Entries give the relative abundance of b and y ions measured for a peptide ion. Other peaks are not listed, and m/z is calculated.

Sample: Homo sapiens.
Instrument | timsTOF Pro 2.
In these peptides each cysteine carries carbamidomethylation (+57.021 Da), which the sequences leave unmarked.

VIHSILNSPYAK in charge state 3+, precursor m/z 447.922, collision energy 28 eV
218.150 / 377 [y2]
350.219 / 212 [b3]
381.213 / 228 [y3]
432.751 / 288 [b8 2+]
437.251 / 167 [b4]
478.266 / 999 [y4]
481.277 / 241 [b9 2+]
496.774 / 204 [y9 2+]
550.335 / 332 [b5]
565.298 / 301 [y5]
565.304 / 539 [y10 2+]
598.327 / 99 [b11 2+]
663.419 / 259 [b6]
679.341 / 356 [y6]
777.462 / 678 [b7]
792.425 / 92 [y7]
864.494 / 125 [b8]
905.509 / 173 [y8]
992.541 / 248 [y9]

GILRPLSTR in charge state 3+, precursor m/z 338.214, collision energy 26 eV
287.171 / 824 [y5 2+]
363.199 / 539 [y3]
365.222 / 539 [y6 2+]
421.764 / 919 [y7 2+]
440.298 / 496 [b4]
476.283 / 321 [y4]
478.306 / 999 [y8 2+]
573.336 / 912 [y5]

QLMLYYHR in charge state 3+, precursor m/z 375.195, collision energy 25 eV
242.150 / 458 [b2]
312.178 / 784 [y2]
373.190 / 383 [b3]
475.234 / 700 [b7 2+]
475.241 / 934 [y3]
638.305 / 999 [y4]
751.389 / 644 [y5]

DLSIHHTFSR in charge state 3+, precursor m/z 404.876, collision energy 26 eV
229.118 / 612 [b2]
262.151 / 113 [y2]
324.167 / 484 [y5 2+]
392.696 / 642 [y6 2+]
409.219 / 240 [y3]
476.238 / 308 [b8 2+]
492.754 / 999 [y8 2+]
510.267 / 676 [y4]
647.326 / 616 [y5]
784.385 / 274 [y6]
984.501 / 214 [y8]